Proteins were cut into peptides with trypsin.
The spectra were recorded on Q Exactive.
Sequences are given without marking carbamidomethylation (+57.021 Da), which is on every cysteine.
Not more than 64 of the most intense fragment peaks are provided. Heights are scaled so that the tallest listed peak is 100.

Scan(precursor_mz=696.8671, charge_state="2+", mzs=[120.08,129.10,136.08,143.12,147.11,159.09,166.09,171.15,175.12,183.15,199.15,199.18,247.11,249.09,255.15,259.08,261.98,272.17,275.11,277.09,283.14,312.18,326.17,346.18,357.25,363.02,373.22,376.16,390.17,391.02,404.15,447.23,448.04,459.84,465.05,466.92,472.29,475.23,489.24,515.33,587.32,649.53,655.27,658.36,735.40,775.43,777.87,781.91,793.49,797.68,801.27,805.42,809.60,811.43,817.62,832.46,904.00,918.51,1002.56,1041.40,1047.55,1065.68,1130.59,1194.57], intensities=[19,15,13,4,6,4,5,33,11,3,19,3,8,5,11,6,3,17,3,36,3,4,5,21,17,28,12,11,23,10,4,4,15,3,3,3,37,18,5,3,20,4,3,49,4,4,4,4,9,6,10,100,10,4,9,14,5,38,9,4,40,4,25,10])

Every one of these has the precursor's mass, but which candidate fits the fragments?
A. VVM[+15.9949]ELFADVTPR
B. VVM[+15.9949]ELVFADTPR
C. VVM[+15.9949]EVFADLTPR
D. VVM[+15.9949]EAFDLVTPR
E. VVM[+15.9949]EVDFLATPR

Option A.

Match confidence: high, 99%
Annotation: 120.08 imm F, 171.15 a2, 175.12 y1, 199.15 b2, 247.11 internal VM[+15.9949], 249.09 internal M[+15.9949]E-CO, 255.15 y2-NH3, 259.08 internal M[+15.9949]E-H2O, 272.17 y2, 277.09 internal M[+15.9949]E, 346.18 b3, 373.22 y3, 376.16 internal VM[+15.9949]E, 390.17 internal M[+15.9949]EL, 447.23 a4, 472.29 y4, 475.23 b4, 489.24 internal VM[+15.9949]EL, 587.32 y5, 658.36 y6, 805.42 y7, 918.51 y8, 1047.55 y9, 1130.59 y10-CH4SO